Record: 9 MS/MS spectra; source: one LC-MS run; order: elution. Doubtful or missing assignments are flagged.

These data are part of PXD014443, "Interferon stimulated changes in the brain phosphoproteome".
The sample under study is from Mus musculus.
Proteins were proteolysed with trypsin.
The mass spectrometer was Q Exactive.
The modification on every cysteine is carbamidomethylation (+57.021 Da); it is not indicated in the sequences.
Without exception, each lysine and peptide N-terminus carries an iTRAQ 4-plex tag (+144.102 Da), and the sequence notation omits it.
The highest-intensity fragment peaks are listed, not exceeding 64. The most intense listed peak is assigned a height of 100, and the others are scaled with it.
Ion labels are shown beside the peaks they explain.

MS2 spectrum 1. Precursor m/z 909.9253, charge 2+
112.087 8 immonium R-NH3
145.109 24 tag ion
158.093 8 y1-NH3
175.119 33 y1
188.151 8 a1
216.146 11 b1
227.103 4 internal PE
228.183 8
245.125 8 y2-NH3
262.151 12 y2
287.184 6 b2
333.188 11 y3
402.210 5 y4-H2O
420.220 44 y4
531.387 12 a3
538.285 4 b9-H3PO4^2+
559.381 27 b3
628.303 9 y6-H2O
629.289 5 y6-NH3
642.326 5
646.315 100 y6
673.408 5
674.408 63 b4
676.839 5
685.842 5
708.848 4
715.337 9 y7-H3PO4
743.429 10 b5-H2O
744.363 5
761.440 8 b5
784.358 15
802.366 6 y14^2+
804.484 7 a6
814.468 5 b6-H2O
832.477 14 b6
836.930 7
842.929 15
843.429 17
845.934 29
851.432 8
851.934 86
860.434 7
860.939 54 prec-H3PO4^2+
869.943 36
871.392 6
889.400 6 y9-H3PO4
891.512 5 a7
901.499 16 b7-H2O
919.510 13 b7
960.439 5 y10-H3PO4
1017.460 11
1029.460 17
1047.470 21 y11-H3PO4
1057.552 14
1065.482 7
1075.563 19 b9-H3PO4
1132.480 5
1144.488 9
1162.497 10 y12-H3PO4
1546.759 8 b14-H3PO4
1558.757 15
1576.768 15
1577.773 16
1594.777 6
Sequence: AAKDSASSS[Phospho]PESASR - 0.99
Chemical formula: C64[13C]6H120N21[15N]2O31P
Monoisotopic mass: 1817.8400 Da
Taxon: Mus musculus
Precursor neutral mass: 1817.836 Da

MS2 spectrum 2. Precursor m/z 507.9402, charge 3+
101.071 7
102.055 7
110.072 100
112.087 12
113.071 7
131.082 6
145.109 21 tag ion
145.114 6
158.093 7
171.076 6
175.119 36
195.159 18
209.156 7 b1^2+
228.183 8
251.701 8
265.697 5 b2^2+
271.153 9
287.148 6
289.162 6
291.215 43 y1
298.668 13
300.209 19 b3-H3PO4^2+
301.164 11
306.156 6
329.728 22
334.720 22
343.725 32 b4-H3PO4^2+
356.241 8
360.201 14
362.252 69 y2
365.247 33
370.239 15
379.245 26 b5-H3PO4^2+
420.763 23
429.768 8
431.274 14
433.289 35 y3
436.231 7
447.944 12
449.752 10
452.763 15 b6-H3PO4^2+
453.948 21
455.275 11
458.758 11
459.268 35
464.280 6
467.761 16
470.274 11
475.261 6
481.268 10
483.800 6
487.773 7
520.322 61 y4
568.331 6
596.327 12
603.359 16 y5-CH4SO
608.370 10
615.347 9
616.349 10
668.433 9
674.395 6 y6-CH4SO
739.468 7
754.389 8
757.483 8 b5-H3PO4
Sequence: KLS[Phospho]SAM[Oxidation]SAAK - 0.90 / KLSS[Phospho]AM[Oxidation]SAAK - 0.10
Chemical formula: C53[13C]9H113N15[15N]3O21PS
Monoisotopic mass: 1520.7999 Da
Taxon: Mus musculus
Precursor neutral mass: 1520.799 Da

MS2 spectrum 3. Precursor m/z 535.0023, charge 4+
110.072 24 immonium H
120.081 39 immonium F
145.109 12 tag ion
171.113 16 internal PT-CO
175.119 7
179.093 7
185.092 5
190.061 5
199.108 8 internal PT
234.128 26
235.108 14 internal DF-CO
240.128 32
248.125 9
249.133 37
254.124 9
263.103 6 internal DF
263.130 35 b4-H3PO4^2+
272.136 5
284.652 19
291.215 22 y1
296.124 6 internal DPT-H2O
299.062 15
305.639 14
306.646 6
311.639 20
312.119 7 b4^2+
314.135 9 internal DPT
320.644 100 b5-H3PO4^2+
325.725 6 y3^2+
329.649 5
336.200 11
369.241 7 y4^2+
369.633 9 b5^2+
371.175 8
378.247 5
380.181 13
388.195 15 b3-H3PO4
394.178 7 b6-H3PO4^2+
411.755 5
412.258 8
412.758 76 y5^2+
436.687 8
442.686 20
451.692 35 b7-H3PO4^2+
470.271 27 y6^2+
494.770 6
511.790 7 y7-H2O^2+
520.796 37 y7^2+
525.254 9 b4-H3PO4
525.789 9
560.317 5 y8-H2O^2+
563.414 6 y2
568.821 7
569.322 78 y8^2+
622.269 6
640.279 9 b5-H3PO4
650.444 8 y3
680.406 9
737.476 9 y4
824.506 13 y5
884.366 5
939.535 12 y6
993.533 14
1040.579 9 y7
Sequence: S[Phospho]SSHDFDPTDSSSKK - 0.65 / SS[Phospho]SHDFDPTDSSSKK - 0.20 / SSS[Phospho]HDFDPTDSSSKK - 0.15
Taxon: Mus musculus
Precursor neutral mass: 2135.980 Da

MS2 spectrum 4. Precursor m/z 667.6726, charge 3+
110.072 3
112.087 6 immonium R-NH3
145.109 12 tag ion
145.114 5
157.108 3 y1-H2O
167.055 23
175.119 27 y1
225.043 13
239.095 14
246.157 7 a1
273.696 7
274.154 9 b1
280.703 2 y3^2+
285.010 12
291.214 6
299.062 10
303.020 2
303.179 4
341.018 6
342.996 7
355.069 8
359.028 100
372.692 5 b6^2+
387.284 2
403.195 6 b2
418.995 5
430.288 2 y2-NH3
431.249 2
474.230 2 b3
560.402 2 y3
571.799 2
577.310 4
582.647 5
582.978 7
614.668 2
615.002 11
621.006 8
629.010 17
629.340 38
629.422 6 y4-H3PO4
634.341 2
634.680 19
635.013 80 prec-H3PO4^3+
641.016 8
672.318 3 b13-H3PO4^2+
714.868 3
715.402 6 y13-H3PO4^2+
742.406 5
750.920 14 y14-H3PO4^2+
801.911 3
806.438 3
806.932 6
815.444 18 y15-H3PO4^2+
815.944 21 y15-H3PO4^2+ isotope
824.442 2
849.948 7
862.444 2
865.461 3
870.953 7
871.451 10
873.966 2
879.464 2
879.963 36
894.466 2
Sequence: EEAGGREGGSSLS[Phospho]IKR - 0.70 / EEAGGREGGSS[Phospho]LSIKR - 0.10 / EEAGGREGGS[Phospho]SLSIKR - 0.10
Taxon: Mus musculus
Precursor neutral mass: 1999.996 Da

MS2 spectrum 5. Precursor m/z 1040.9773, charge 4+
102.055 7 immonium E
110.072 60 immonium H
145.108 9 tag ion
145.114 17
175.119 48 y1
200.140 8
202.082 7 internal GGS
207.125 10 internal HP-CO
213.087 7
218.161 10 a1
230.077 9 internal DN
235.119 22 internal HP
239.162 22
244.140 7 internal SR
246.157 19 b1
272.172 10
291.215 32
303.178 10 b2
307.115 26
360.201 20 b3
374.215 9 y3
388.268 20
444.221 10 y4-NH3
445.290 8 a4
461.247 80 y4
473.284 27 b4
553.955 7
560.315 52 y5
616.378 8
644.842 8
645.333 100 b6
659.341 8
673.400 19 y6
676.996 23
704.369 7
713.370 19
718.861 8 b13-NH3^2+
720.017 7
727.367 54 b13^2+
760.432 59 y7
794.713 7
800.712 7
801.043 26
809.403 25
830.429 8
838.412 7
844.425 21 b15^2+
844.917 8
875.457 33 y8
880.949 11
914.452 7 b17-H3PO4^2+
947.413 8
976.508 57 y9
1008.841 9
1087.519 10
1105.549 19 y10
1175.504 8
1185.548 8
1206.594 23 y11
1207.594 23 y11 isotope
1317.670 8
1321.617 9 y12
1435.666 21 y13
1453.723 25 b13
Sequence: TGGIGDSRPPSFHPHAS[Phospho]GGSQENLDNDTETDSLVSAQR - 0.80 / TGGIGDSRPPSFHPHASGGS[Phospho]QENLDNDTETDSLVSAQR - 0.15
Taxon: Mus musculus
Precursor neutral mass: 4159.880 Da

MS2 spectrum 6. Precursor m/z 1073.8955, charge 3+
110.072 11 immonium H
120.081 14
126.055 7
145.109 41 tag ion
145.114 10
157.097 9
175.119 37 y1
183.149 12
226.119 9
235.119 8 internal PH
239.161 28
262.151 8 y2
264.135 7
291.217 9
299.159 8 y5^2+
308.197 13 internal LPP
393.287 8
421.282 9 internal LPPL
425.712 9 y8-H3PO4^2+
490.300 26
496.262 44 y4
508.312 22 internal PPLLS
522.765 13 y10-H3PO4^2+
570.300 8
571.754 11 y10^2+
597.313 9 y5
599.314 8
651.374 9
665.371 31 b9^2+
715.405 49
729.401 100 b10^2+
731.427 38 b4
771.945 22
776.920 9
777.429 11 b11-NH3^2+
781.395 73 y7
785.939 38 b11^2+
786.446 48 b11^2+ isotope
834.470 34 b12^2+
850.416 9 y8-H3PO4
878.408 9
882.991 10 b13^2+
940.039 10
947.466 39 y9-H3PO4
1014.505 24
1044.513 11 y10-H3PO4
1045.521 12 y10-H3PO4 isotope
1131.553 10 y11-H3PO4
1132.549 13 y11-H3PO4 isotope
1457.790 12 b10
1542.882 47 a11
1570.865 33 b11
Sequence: AKQDLRAEEQLPPLLSPPS[Phospho]PSTPHSR - 0.98
Chemical formula: C132[13C]6H228N39[15N]2O45P
Monoisotopic mass: 3218.6693 Da
Precursor neutral mass: 3218.665 Da

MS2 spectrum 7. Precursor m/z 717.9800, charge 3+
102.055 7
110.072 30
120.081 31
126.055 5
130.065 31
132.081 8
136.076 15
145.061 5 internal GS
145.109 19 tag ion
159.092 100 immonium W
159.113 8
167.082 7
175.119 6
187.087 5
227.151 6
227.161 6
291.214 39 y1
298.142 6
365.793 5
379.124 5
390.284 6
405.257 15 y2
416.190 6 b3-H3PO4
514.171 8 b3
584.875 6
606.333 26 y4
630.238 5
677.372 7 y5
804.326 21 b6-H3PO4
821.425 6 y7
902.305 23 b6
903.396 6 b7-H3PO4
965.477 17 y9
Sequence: SS[Phospho]DSWDVWGSGSASNNK - 0.50 / S[Phospho]SDSWDVWGSGSASNNK - 0.40 / SSDS[Phospho]WDVWGSGSASNNK - 0.05
Taxon: Mus musculus
Precursor neutral mass: 2150.918 Da

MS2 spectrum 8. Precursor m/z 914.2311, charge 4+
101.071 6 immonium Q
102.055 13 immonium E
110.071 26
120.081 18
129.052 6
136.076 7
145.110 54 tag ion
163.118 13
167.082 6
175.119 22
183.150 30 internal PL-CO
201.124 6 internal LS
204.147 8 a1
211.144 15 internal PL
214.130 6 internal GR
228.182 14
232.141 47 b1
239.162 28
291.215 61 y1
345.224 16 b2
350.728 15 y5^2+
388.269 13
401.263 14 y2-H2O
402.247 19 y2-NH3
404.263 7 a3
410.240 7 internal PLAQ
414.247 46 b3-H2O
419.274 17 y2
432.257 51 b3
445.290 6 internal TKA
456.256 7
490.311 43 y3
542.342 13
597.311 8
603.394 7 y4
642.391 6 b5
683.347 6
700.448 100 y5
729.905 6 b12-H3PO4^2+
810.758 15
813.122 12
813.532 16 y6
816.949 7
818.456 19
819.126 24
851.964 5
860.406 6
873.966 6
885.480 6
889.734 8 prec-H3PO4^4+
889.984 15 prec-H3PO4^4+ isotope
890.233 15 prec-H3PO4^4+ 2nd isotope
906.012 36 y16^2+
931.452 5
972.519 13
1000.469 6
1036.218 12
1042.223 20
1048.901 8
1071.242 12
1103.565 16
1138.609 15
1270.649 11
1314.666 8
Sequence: SLSPLS[Phospho]GTTDTKAESPAGRVSDESVLPLAQK - 0.50 / SLSPLSGTTDTKAES[Phospho]PAGRVSDESVLPLAQK - 0.20 / SLSPLSGT[Phospho]TDTKAESPAGRVSDESVLPLAQK - 0.10 / SLSPLSGTTDT[Phospho]KAESPAGRVSDESVLPLAQK - 0.05
Taxon: Mus musculus
Precursor neutral mass: 3652.895 Da

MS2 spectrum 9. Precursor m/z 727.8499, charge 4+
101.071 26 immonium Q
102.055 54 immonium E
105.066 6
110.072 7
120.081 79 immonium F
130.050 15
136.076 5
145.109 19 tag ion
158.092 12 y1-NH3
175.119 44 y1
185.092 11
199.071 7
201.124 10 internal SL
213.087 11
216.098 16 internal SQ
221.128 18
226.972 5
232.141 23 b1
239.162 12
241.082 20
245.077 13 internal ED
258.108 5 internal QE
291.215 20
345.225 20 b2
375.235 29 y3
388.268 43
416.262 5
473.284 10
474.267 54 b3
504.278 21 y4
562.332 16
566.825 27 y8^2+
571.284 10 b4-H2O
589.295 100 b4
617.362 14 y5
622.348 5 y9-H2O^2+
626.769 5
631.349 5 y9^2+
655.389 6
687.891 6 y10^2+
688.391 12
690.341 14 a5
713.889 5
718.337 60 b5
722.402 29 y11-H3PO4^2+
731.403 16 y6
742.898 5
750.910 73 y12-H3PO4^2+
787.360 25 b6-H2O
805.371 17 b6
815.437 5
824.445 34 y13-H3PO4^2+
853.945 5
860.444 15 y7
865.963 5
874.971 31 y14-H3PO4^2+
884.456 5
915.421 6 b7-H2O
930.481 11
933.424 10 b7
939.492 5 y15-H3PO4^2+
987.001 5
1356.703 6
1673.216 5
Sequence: SLEDESQETFGS[Phospho]LEKENLESLR - 0.99
Chemical formula: C114[13C]6H195N30[15N]2O49P
Monoisotopic mass: 2907.3630 Da
Taxon: Mus musculus
Precursor neutral mass: 2907.370 Da